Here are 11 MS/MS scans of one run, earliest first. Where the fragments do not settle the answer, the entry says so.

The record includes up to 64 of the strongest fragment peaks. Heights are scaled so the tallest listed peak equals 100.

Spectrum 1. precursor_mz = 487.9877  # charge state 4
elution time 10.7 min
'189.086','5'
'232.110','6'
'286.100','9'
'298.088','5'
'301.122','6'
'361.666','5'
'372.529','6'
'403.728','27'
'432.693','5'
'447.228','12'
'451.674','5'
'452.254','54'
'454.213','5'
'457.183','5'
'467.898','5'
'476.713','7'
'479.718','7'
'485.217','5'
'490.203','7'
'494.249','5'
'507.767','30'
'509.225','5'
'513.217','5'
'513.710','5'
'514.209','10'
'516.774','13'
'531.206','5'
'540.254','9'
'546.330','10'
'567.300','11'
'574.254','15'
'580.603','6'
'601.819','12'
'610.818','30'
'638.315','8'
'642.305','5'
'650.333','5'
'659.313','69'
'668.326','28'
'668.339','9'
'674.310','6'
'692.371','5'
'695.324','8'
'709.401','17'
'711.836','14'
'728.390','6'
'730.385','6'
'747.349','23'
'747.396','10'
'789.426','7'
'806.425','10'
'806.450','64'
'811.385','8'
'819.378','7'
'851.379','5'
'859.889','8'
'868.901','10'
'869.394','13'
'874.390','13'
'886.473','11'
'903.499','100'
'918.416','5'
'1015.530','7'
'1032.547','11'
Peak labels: 659.313: y5+; 507.767: b9-NH3++; 747.349: y12++; 711.836: y11++; 447.228: y3+; 868.901: y14++; 859.889: y14-H2O++; 811.385: y13++; 918.416: y7+
Peptide call: IVDQANRPHC[+57.0215]VPDYHK (probable, 90%)

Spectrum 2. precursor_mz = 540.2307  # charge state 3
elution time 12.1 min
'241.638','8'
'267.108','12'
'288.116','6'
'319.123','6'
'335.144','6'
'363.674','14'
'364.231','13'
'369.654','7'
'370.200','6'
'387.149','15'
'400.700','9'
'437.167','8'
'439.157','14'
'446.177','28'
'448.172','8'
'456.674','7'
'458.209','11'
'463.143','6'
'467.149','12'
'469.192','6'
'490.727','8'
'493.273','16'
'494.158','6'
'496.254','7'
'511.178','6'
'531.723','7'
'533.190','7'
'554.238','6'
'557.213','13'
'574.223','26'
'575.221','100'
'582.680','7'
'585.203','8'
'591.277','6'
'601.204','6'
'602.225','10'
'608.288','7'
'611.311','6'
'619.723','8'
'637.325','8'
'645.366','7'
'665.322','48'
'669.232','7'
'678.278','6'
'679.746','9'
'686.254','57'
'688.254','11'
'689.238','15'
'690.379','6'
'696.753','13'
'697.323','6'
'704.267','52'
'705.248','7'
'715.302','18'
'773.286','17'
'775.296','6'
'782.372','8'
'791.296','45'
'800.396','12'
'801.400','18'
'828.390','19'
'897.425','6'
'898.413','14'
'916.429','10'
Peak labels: 575.221: y4+; 686.254: y5-H2O+; 704.267: y5+; 665.322: b6+; 791.296: y6+; 446.177: y3+; 828.390: b7+; 773.286: y6-H2O+; 493.273: b4+; 387.149: y6-H2O++; 439.157: internal HEDG; 557.213: y4-H2O+; 364.231: b3+; 696.753: y11++; 267.108: internal HE; 458.209: b8++; 688.254: y11-NH3++; 437.167: internal GYSE; 637.325: a6+; 619.723: y10-NH3++; 608.288: b5+; 335.144: y2+; 288.116: y4++
Peptide call: IIHEDGYSEEE[-18.0106]C[+57.0215]R (likely, 70%) or IIHEDGYSEE[-18.0106]EC[+57.0215]R (unlikely, 15%)
Same sequence; the site is what is uncertain.

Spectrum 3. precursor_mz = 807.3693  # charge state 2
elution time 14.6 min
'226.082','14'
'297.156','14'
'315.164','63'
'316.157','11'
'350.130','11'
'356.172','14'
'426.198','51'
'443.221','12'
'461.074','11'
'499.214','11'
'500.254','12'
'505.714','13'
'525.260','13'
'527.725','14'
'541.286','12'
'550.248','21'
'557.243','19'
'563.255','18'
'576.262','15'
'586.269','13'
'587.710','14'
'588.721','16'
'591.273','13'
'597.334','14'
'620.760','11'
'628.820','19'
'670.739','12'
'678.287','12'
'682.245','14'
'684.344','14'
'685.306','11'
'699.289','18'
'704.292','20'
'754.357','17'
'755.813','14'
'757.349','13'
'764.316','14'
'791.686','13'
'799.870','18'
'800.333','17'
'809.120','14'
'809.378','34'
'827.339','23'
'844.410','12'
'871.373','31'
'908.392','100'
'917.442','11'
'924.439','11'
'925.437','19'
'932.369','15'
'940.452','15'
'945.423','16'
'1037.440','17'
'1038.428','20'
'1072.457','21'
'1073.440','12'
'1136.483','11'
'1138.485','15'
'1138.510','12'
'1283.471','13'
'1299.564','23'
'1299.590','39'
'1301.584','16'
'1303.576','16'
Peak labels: 315.164: y3+; 426.198: y4-NH3+; 871.373: b9+; 1299.564: b14+; 699.289: b7+; 800.333: b8+; 297.156: y3-H2O+; 525.260: y5-NH3+; 443.221: y4+
Peptide call: TPQEN[+0.9840]GATAGSGVQPAQ (probable, 85%)

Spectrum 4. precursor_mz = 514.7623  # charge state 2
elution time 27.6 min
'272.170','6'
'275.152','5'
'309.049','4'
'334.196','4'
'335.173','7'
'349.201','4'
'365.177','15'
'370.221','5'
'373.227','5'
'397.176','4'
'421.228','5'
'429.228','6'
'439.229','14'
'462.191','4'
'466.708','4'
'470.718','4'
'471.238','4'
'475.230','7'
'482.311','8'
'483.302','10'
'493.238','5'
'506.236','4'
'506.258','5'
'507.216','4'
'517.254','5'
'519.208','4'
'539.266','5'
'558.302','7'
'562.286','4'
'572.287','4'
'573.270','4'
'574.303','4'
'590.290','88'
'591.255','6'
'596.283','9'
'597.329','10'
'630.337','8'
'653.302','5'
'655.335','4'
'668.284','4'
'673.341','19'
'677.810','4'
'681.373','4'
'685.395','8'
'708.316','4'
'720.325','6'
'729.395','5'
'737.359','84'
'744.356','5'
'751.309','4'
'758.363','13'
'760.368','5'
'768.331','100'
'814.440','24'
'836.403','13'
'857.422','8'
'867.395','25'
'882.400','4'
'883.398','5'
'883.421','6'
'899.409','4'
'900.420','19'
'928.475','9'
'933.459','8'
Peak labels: 590.290: y4+; 737.359: y5+; 900.420: y6+; 365.177: y2+; 439.229: b3+; 475.230: y3-H2O+; 591.255: internal FPQW[+31.9898]; 720.325: y5-NH3+; 883.398: y6-NH3+; 493.238: y3+; 573.270: y4-NH3+; 882.400: b6+
Peptide call: KYFPQW[+31.9898]K (probable, 90%)

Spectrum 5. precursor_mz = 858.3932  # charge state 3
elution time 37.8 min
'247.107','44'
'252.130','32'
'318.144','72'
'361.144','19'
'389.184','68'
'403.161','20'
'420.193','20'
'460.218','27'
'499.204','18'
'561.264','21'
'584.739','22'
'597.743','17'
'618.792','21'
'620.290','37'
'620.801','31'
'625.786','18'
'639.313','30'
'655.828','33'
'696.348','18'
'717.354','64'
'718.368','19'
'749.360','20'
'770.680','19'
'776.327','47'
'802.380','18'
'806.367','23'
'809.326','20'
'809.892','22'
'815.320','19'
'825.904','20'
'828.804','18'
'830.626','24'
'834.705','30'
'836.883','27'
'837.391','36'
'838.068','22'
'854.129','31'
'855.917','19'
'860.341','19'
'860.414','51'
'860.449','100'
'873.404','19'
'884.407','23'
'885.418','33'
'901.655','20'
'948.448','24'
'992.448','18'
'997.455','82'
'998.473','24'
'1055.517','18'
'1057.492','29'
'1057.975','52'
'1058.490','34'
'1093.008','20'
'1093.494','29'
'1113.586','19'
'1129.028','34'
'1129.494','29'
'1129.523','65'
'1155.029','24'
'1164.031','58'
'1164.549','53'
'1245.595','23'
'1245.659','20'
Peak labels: 997.455: b20-H2O++; 318.144: b3+; 389.184: b4+; 1164.031: y23++; 247.107: b2+; 885.418: y8+; 620.801: y12++; 1057.492: y20++; 460.218: b5+; 998.473: b10-CH4SO+; 1155.029: y23-H2O++; 884.407: y17-NH3++; 561.264: b6+; 403.161: internal LC[+57.0215]E; 1093.008: y21++; 1055.517: y10+
Peptide call: M[+15.9949]VAAATNNLC[+57.0215]EAANAAVQ[+0.9840]GHASQEK (unlikely, 20%) or M[+15.9949]VAAATN[+0.9840]NLC[+57.0215]EAANAAVQGHASQEK (unlikely, 15%) or M[+15.9949]VAAATNNLC[+57.0215]EAANAAVQGHASQ[+0.9840]EK (unlikely, 10%) or M[+15.9949]VAAATNN[+0.9840]LC[+57.0215]EAANAAVQGHASQEK (unlikely, 10%)
Same sequence; the site is what is uncertain.

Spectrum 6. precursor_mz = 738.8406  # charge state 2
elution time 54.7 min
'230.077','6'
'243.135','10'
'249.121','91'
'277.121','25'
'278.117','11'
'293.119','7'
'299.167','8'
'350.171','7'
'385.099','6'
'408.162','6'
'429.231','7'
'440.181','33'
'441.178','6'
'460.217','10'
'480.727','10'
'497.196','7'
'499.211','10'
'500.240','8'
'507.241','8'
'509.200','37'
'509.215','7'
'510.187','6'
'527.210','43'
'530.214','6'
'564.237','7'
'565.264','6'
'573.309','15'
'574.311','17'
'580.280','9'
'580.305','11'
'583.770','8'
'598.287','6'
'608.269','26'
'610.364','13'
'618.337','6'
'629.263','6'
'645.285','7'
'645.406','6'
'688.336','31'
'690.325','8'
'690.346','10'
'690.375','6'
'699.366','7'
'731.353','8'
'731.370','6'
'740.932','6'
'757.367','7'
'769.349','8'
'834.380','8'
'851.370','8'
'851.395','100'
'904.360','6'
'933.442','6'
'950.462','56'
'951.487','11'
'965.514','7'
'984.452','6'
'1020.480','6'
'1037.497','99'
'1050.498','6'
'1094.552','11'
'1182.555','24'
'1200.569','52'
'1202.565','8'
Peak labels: 851.395: y7+; 1037.497: y9+; 249.121: a2+; 950.462: y8+; 1200.569: y10+; 527.210: b4+; 509.200: b4-H2O+; 440.181: b3+; 688.336: y6+; 608.269: b5-H2O+; 277.121: b2+; 1182.555: y10-H2O+; 573.309: y5+; 460.217: y4+; 834.380: y7-NH3+; 350.171: internal YSV; 904.360: b7+; 933.442: y8-NH3+; 1020.480: y9-NH3+
Peptide call: [+26.0157]-SYYSVYDLGNNR (probable, 90%)

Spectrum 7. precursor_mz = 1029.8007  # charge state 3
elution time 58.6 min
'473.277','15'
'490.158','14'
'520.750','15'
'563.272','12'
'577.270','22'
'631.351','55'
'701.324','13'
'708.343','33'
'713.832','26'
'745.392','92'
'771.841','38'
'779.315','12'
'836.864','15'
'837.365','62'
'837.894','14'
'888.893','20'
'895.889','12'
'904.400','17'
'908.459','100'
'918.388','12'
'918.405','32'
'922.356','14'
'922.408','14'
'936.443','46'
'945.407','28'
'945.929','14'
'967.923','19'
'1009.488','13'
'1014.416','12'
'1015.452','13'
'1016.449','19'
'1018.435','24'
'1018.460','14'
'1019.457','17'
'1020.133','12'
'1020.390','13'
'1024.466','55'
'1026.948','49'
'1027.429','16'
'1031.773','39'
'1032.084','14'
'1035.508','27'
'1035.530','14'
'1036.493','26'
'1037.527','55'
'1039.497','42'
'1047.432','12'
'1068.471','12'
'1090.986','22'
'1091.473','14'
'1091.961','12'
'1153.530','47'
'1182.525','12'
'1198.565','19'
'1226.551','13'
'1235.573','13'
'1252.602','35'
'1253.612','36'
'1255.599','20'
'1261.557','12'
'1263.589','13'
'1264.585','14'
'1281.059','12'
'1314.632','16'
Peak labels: 908.459: y8+; 745.392: y7+; 631.351: y6+; 1026.948: y17++; 1153.530: y10+; 936.443: b10+; 1039.497: y9+; 1253.612: y11+ isotope; 1252.602: y11+; 708.343: y12++; 945.407: y16++; 1035.508: b11+; 1018.435: y17-NH3++; 577.270: y10++; 1198.565: b12+; 473.277: y4+; 1235.573: y11-NH3+; 563.272: b5+; 1182.525: y21-NH3++
Peptide call: ITYGQGSGTAVYNNN[+0.9840]MYVNMYNTGNIAR (possible, 55%) or ITYGQGSGTAVYNN[+0.9840]NMYVNMYNTGNIAR (unlikely, 20%) or ITYGQGSGTAVYN[+0.9840]NNMYVNMYNTGNIAR (unlikely, 10%)
Same sequence; the site is what is uncertain.

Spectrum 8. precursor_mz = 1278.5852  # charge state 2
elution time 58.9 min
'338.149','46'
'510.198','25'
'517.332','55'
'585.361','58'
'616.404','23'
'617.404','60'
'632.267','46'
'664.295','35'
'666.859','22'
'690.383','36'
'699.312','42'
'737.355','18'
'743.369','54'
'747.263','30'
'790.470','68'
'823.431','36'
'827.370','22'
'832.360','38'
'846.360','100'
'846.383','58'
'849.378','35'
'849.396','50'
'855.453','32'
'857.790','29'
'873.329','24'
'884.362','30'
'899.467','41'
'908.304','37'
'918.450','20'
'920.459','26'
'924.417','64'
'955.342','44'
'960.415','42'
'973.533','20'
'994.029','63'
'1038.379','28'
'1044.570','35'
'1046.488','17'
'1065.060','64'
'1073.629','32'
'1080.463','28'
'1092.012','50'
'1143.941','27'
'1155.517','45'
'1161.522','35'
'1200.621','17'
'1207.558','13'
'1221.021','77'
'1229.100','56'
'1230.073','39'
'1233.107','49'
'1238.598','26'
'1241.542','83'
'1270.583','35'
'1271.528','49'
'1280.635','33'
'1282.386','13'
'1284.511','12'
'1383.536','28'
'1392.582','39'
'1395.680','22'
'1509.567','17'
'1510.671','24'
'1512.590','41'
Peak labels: 846.383: b7+; 517.332: y5+; 338.149: b3+; 699.312: b6+; 1512.590: b13+; 1044.570: y11+; 1161.522: b10+; 1383.536: b12+; 1510.671: y15+; 616.404: y6+; 973.533: y10+; 1046.488: b9+
Peptide call: AHEPTYFTVDC[+47.9847]AEAGQGDVSIGIK (possible, 40%)

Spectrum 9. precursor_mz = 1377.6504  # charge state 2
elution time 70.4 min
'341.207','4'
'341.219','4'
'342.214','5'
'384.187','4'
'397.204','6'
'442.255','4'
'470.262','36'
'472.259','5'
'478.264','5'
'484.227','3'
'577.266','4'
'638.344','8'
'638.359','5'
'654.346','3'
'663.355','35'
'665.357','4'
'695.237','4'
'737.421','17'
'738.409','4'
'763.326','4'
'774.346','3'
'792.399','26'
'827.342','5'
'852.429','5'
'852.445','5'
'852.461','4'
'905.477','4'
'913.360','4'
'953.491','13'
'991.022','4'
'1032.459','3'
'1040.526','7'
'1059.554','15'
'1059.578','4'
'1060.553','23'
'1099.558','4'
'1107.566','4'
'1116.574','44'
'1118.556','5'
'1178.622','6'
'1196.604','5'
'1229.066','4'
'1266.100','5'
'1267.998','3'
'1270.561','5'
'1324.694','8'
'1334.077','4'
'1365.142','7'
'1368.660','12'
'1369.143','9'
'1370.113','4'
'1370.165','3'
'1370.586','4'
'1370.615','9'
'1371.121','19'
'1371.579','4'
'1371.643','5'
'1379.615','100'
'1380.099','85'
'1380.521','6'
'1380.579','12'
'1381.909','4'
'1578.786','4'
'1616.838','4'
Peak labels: 1116.574: y11+; 470.262: b4+; 663.355: y6+; 792.399: y7+; 737.421: b7+; 1059.554: y10+; 953.491: b9+; 1368.660: precursor-H2O++; 1369.143: precursor-NH3++; 638.344: b6+; 1324.694: b13+; 1040.526: b10+; 1178.622: b12-H2O+; 852.445: b8+; 1196.604: b12+; 341.219: b3+; 905.477: y8+; 1099.558: y11-NH3+
Peptide call: LQVEPAVDTSGVQC[+47.9847]YGPGIEGQGVFR (probable, 85%)

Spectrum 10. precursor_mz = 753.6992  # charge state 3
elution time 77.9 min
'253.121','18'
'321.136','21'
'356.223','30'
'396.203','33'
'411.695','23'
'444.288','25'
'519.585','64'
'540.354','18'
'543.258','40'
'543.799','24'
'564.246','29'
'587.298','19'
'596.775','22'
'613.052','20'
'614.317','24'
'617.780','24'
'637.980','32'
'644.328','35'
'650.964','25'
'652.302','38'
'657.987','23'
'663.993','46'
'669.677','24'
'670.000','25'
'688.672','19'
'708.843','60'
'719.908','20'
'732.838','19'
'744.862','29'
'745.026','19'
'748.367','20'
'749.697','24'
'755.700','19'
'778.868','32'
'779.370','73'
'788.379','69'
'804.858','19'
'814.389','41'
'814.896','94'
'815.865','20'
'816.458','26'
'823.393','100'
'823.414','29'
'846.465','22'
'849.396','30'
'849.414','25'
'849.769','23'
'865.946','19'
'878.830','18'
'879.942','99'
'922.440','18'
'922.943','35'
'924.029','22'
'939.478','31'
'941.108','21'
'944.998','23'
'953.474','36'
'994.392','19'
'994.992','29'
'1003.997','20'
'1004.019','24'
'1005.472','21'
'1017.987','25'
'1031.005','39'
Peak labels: 823.393: b16++; 879.942: b17++; 708.843: b13++; 814.389: b16-H2O++; 652.302: b12++; 953.474: b18++; 778.868: b15-H2O++; 994.992: b19-H2O++; 614.317: y5+; 1003.997: b19++
Peptide call: MTHHHPTGYLGALASALFTAY (probable, 90%)

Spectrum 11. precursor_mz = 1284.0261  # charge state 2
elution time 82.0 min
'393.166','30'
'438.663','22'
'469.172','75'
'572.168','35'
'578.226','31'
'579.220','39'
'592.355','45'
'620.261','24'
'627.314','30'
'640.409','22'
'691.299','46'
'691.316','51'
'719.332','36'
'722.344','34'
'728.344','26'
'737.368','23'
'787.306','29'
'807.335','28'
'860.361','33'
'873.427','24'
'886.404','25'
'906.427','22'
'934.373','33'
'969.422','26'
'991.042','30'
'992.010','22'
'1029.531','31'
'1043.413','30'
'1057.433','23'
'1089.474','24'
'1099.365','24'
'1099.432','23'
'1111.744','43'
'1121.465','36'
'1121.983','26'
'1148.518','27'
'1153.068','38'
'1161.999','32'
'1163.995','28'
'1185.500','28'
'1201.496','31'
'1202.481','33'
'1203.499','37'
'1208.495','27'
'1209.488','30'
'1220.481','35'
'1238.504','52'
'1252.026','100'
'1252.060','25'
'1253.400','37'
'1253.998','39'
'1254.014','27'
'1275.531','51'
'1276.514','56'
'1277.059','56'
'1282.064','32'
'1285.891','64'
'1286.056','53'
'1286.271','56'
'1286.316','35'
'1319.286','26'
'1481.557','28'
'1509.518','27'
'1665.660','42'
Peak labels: 1252.026: precursor-CH4SO++; 691.316: b6+; 1275.531: precursor-NH3++; 1121.465: y9+; 1161.999: y20++; 578.226: b5+; 1201.496: b21++; 627.314: b6-CH4SO+; 1043.413: b18++; 1209.488: y10+ isotope; 1185.500: b10+; 1208.495: y10+; 969.422: b8+
Peptide call: M[+15.9949]PFGELMFESSSSC[+57.0215]GWVHGVC[+57.0215]F (likely, 80%) or MP[+15.9949]FGELMFESSSSC[+57.0215]GWVHGVC[+57.0215]F (unlikely, 10%)
Same sequence; the site is what is uncertain.

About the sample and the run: Sample source (organism): Homo sapiens. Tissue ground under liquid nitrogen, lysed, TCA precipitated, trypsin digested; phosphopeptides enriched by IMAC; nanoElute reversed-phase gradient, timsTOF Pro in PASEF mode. The sample: material: esophagogastric junction tissue. Peptides were generated by digestion with trypsin.